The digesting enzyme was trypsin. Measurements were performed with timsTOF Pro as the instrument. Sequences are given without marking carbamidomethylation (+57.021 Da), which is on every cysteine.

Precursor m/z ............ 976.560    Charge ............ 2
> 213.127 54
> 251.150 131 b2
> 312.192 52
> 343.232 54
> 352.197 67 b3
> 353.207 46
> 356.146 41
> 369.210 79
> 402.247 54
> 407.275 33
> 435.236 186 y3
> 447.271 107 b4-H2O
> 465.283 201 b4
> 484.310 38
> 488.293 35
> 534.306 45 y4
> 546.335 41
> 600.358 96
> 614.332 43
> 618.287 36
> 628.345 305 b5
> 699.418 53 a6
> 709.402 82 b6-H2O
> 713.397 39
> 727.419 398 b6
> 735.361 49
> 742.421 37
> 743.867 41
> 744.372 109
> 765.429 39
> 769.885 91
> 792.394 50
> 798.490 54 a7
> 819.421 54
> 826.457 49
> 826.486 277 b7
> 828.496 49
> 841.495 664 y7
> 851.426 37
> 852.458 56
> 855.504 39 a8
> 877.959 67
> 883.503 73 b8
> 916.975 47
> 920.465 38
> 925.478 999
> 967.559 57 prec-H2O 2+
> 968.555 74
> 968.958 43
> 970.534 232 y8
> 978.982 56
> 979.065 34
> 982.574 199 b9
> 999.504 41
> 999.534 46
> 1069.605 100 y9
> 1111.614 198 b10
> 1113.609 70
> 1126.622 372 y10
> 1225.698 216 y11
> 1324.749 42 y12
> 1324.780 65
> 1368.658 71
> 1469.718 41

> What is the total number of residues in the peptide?
Number of residues: 17.

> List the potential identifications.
{"HITLYVVGVEPPIVPYR": "99%"}

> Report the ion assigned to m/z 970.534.
For m/z 970.534, the assignment is y8: the last 8 residues (EPPIVPYR), charge 1+.